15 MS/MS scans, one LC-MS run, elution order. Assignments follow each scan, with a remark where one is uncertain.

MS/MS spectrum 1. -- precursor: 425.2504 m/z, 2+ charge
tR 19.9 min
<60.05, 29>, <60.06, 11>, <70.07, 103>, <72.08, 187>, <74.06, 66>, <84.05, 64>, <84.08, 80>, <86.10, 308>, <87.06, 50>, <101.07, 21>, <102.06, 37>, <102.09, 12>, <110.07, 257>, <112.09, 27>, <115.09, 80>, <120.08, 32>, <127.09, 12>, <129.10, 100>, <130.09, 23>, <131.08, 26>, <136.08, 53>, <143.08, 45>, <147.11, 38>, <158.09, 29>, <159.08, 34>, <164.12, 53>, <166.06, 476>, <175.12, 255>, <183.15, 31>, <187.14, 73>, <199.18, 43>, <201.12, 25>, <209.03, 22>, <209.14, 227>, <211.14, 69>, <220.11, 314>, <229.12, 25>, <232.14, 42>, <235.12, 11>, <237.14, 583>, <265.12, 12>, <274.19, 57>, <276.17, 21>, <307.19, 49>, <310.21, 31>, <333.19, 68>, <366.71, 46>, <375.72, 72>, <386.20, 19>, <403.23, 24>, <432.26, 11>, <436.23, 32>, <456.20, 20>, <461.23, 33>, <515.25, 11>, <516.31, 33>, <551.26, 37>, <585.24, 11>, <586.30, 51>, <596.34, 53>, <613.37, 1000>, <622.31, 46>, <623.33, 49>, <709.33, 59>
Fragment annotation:
* 175.12 = y1 +R
* 403.23 = y3 +VE
* 516.31 = y4 +L
* 613.37 = y5 +P
* 307.19 = y5(2+)
* 375.72 = y6(2+) +H
* 237.14 = b2 +VH
* 158.09 = y1-NH3
* 386.20 = y3-NH3
* 596.34 = y5-NH3
* 366.71 = y6-H2O(2+)
* 209.14 = a2
* 183.15 = int PL-CO
* 201.12 = int VE-CO
* 211.14 = int PL
* 229.12 = int VE
* 235.12 = int HP
* 310.21 = int PLV
* 70.07 = imm P
* 72.08 = imm V
* 84.05 = imm E-H2O
* 86.10 = imm L/I
* 102.06 = imm E
* 110.07 = imm H
* 112.09 = imm R-NH3
Hits:
  VHPLVER [high]
Observed mass: 848.486 Da

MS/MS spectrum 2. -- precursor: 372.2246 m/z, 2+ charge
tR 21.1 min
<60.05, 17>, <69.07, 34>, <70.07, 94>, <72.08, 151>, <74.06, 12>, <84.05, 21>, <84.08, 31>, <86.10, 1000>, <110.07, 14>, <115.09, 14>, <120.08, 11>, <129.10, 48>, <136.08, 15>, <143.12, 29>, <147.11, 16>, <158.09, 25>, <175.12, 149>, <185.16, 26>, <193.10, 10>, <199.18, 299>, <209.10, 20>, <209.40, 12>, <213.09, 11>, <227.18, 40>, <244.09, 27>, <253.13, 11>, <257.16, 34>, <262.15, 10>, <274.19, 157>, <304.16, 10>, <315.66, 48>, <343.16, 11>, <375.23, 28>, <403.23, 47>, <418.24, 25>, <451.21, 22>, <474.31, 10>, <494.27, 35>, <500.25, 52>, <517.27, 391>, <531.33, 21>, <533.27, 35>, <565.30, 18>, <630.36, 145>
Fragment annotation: nothing assigned
Hits: none found
Observed mass: 742.435 Da

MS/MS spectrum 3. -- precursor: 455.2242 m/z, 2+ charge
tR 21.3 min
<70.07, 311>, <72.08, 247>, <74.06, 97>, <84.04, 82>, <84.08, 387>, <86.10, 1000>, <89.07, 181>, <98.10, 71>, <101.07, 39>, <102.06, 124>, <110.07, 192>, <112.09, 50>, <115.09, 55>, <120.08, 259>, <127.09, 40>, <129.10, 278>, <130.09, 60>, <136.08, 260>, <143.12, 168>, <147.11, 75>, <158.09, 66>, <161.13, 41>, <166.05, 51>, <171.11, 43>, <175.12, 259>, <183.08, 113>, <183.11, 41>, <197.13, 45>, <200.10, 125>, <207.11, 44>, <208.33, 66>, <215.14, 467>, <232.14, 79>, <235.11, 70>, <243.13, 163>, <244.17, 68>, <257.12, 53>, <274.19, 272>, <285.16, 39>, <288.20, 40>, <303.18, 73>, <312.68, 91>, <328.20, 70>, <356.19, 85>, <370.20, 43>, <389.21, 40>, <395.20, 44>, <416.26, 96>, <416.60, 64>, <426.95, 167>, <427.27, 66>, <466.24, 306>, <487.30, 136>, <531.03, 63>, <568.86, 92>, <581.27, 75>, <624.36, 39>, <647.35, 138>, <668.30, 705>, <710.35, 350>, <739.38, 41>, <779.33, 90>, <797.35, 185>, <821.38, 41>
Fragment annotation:
* 175.12 = y1 +R
* 274.19 = y2 +V
* 389.21 = y3 +D
* 710.35 = y6 +GYT
* 200.10 = b2 +AQ
* 257.12 = b3 +G
* 158.09 = y1-NH3
* 821.38 = y7-NH3
* 183.08 = b2-NH3
* 72.08 = imm V
* 74.06 = imm T
* 84.04 = imm Q-NH3
* 101.07 = imm Q
* 112.09 = imm R-NH3
* 136.08 = imm Y
Hits:
  AQGYTDVR [moderate]
  LQSDAYGR [very low]
The evidence is split between these peptides.
Observed mass: 908.434 Da

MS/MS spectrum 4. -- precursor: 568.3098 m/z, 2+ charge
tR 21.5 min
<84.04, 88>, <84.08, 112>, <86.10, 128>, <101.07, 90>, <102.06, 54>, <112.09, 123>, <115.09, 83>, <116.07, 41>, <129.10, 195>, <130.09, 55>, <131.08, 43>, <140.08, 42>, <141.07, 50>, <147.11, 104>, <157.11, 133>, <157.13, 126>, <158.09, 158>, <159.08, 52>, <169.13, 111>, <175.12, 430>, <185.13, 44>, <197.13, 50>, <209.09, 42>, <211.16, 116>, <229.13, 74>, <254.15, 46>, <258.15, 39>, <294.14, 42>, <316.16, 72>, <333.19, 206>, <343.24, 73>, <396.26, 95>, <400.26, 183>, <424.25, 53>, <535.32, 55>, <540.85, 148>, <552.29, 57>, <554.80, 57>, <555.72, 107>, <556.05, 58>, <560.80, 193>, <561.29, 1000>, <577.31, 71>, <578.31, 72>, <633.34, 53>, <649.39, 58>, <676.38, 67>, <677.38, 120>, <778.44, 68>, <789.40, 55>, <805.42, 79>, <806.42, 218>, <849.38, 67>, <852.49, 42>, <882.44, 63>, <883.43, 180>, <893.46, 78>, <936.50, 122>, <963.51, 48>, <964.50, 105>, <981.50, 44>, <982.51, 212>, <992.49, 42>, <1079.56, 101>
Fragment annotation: nothing assigned
Hits: no reliable match
Observed mass: 1134.605 Da
Part of the spectrum fits: RVSYAVESAR [z=2] - y1 175.12, y3 333.19, b5 577.31, b6 676.38, b7 805.42, y8 882.44, y9 981.50

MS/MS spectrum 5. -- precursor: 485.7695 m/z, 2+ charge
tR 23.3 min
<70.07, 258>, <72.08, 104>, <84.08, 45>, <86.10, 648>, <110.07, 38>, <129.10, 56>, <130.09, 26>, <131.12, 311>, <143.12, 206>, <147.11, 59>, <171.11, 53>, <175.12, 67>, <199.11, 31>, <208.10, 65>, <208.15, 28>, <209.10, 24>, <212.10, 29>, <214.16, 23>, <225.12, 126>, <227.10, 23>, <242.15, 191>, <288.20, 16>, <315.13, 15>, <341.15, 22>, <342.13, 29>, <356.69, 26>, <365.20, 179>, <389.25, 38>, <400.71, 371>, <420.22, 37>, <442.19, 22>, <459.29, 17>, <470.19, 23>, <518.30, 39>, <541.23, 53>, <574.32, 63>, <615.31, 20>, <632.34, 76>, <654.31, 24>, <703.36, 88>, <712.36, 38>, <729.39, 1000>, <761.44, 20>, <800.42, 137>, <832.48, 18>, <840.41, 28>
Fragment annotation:
* 175.12 = y1 +R
* 288.20 = y2 +I
* 389.25 = y3 +T
* 518.30 = y4 +E
* 632.34 = y5 +N
* 729.39 = y6 +P
* 365.20 = y6(2+)
* 242.15 = b2 +LQ
* 615.31 = y5-NH3
* 712.36 = y6-NH3
* 356.69 = y6-NH3(2+)
* 840.41 = y7-NH3
* 420.22 = y7-H2O(2+)
* 225.12 = b2-NH3
* 214.16 = a2
* 212.10 = int PN
* 341.15 = int PNE
* 442.19 = int PNET
* 70.07 = imm P
* 86.10 = imm L/I
Hits:
  LQPNETIR [very high]
Observed mass: 969.524 Da

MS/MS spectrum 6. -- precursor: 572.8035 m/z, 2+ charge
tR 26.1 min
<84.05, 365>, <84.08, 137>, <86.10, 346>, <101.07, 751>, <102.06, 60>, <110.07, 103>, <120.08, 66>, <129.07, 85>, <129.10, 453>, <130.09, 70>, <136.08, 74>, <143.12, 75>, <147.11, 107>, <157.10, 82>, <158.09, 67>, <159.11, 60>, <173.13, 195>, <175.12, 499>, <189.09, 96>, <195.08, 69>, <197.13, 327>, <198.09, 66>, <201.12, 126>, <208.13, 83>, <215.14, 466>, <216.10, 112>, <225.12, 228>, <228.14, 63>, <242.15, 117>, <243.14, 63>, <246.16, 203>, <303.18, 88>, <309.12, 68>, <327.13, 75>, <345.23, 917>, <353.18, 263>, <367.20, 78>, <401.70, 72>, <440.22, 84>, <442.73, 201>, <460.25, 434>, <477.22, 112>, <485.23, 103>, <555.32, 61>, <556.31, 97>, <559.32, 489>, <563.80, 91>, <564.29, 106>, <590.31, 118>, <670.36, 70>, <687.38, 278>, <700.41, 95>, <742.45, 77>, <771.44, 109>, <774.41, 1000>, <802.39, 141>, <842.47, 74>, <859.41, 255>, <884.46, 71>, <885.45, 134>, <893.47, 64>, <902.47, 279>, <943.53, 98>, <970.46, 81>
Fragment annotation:
* 175.12 = y1 +R
* 246.16 = y2 +A
* 345.23 = y3 +V
* 460.25 = y4 +D
* 559.32 = y5 +V
* 687.38 = y6 +Q
* 774.41 = y7 +S
* 902.47 = y8 +Q
* 243.14 = b2 +EL
* 158.09 = y1-NH3
* 884.46 = y8-H2O
* 885.45 = y8-NH3
* 442.73 = y8-H2O(2+)
* 225.12 = b2-H2O
* 353.18 = b3-H2O
* 440.22 = b4-H2O
* 102.06 = a1
* 215.14 = a2
* 564.29 = parent-NH3(2+)
* 198.09 = int QS-H2O
* 216.10 = int QS
* 228.14 = int QV
* 242.15 = int LQ
* 84.05 = imm E-H2O
* 86.10 = imm L/I
* 101.07 = imm Q
Hits:
  ELQSQVDVAR [very high]
Observed mass: 1143.592 Da

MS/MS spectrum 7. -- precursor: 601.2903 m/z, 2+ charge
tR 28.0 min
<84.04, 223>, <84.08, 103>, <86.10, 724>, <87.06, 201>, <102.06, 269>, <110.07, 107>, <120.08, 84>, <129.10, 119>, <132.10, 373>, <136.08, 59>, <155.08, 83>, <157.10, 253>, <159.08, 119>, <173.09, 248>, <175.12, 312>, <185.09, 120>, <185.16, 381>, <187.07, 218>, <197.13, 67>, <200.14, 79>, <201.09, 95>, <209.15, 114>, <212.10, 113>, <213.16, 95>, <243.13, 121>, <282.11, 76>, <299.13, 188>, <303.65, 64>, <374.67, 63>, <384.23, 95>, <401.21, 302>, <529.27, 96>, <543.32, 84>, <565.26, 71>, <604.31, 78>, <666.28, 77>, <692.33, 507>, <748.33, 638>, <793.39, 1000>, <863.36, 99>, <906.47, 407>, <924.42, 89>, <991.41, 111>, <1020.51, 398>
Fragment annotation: nothing assigned
Hits: none found
Observed mass: 1200.566 Da

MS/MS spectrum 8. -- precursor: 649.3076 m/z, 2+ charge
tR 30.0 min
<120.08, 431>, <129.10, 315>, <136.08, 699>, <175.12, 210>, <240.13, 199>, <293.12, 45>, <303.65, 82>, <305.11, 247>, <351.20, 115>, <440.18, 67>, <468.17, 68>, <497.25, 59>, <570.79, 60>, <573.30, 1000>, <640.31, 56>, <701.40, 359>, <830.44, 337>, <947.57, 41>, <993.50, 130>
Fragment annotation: nothing assigned
Hits: unassigned
Observed mass: 1296.601 Da

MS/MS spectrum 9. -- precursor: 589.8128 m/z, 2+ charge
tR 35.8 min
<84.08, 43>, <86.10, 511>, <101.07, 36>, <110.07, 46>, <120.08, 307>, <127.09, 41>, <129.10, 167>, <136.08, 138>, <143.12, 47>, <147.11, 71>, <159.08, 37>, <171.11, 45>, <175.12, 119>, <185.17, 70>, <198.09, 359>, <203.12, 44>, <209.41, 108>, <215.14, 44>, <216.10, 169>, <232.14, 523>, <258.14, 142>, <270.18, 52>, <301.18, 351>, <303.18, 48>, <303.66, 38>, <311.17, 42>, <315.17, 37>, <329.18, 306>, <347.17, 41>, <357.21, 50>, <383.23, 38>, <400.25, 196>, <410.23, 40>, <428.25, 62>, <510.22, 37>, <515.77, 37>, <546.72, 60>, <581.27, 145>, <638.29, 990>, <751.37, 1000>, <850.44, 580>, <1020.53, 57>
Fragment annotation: nothing assigned
Hits: not identified
Observed mass: 1177.611 Da

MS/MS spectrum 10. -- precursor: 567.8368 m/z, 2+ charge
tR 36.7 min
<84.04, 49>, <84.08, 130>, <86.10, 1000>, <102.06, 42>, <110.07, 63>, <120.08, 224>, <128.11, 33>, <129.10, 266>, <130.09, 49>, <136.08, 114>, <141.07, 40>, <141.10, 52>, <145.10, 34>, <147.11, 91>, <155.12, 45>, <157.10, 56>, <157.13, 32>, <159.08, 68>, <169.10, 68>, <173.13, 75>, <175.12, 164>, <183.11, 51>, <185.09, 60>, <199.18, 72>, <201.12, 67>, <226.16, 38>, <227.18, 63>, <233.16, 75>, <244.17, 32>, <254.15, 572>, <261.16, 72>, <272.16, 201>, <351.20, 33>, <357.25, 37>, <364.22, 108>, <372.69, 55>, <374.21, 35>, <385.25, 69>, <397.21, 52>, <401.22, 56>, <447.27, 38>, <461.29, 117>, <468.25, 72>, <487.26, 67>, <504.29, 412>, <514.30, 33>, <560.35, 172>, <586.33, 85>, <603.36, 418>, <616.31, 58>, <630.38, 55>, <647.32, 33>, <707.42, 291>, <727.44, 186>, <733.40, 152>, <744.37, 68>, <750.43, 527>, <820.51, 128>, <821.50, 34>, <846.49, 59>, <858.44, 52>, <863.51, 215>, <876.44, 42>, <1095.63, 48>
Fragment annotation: nothing assigned
Hits: unassigned
Observed mass: 1133.659 Da

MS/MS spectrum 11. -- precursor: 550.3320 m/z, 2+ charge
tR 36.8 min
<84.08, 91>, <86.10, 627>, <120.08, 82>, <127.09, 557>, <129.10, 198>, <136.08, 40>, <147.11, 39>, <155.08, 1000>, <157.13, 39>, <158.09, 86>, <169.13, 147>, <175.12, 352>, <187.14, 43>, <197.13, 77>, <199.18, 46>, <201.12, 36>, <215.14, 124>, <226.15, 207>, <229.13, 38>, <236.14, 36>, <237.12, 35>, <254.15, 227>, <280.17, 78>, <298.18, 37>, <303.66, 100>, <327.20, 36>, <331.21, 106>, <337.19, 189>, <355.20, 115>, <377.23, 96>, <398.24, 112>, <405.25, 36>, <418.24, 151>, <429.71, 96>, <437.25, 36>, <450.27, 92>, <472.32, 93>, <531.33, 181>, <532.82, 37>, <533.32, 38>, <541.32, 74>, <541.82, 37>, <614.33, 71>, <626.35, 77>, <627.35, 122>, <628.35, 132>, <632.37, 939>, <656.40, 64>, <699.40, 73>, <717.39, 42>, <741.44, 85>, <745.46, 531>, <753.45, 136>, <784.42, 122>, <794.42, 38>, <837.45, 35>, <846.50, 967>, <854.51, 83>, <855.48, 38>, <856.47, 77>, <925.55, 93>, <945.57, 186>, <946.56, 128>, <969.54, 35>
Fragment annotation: nothing assigned
Hits: no peptide assigned
Observed mass: 1098.649 Da

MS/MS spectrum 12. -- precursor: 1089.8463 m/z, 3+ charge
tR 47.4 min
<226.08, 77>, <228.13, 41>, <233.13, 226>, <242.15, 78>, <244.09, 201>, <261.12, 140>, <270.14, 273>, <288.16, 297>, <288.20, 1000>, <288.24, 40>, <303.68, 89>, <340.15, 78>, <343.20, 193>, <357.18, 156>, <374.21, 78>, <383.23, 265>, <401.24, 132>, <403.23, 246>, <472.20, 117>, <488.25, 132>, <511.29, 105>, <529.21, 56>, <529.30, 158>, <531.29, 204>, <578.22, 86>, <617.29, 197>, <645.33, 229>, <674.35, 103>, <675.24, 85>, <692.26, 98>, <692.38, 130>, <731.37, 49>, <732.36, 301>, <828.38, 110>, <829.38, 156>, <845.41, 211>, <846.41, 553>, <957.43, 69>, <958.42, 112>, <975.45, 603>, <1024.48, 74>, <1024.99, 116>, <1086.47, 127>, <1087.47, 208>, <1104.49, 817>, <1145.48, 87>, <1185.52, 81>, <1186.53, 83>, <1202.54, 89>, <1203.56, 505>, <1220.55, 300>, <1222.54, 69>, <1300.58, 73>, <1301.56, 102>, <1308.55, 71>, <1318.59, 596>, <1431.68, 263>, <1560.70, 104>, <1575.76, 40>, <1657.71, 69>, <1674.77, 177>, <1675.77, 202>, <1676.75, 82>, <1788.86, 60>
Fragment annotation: nothing assigned
Hits: no confident match
Observed mass: 3266.517 Da

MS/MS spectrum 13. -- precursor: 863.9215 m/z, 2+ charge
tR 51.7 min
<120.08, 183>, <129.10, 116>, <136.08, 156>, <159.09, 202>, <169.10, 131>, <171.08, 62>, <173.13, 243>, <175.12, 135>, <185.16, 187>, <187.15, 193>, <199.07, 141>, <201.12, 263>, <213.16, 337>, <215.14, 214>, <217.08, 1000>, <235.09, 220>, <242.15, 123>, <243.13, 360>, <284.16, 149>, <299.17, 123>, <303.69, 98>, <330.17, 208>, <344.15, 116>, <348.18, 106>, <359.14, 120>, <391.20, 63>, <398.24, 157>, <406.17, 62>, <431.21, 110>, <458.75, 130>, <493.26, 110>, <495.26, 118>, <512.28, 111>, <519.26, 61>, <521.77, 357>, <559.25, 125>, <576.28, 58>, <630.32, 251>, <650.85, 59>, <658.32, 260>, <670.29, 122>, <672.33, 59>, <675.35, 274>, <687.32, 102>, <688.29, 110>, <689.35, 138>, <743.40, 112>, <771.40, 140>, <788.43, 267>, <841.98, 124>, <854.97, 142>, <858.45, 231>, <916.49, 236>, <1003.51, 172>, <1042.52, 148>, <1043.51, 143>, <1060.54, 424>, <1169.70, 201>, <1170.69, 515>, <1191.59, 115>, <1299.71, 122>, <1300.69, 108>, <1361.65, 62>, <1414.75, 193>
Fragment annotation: nothing assigned
Hits: none found
Observed mass: 1725.828 Da

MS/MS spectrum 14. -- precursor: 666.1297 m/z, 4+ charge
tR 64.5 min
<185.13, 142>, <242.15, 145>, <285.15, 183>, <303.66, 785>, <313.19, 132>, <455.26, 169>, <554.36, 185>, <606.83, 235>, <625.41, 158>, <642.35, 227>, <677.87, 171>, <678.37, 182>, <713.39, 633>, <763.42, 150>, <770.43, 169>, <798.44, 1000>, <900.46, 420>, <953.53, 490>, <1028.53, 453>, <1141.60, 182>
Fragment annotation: nothing assigned
Hits: unknown
Observed mass: 2660.490 Da

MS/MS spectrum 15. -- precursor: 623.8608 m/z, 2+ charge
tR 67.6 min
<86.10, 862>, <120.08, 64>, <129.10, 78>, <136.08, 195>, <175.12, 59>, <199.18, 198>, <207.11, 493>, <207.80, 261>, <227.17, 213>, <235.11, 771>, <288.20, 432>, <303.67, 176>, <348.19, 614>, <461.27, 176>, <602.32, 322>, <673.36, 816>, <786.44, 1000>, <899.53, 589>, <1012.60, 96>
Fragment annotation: nothing assigned
Hits: unknown
Observed mass: 1245.707 Da

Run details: Sample organism: Burkholderia sp. H5.7(2011). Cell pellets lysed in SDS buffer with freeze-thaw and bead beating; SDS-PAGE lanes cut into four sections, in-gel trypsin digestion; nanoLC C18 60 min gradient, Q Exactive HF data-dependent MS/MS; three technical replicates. Experimental condition: strain: SRS-46; genome: SAMN08567954; material: cells; treatment: untreated (no uranium); dose: 0 µM uranium; time: 1 day; medium: 4 M medium with 0.04% yeast extract. Digest: trypsin.